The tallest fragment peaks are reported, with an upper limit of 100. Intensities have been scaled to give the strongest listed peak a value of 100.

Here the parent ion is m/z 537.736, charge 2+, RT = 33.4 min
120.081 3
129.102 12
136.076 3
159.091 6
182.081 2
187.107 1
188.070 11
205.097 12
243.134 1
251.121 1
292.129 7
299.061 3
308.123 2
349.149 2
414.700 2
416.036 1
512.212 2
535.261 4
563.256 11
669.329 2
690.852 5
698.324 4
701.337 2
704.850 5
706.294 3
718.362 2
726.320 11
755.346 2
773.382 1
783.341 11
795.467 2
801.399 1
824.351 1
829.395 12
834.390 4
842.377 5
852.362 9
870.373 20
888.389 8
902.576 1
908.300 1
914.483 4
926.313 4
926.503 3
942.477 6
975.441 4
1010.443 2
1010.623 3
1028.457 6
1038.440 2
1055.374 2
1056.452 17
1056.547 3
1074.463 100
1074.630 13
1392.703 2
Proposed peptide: [Gln->pyro-Glu]-QEKGHYGSW
ID confidence: 99%
Lower-ranked matches: none close
Molecular formula: C49H63N13O15 | Intensity explained: 59% | Cleavages seen: 6 of 8 | Source protein: Protein Niban 1 (NIBAN1, Q9BZQ8) | Position in protein: 222-230 | Protein's organism: Homo sapiens | Order taken from the database: Q1-E2, G4-H5
Peaks accounted for:
136.076  imm. Y
159.091  imm. W
205.097  y1
292.129  y2
308.123  int. YGS
349.149  y3
512.212  y4
535.261  a5
563.256  b5
698.324  a6
706.294  y6
726.320  b6
755.346  a7
783.341  b7
834.390  y7
842.377  a8
852.362  b8-H2O
870.373  b8
1074.463  parent

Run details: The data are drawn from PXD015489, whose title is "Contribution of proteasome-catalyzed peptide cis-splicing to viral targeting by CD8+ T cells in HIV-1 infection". Taxonomy: Homo sapiens. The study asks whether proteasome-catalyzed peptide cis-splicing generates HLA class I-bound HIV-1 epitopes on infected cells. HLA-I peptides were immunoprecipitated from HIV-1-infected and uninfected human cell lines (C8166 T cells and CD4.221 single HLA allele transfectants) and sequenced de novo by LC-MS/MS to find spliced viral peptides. Experimental condition: strain: C8166; material: T cell line cells; treatment: uninfected; extract: HLA class I-bound peptides (W6/32 immunoprecipitation). No protease digestion was performed before the peptides were measured. The spectra were recorded on Orbitrap Fusion Lumos.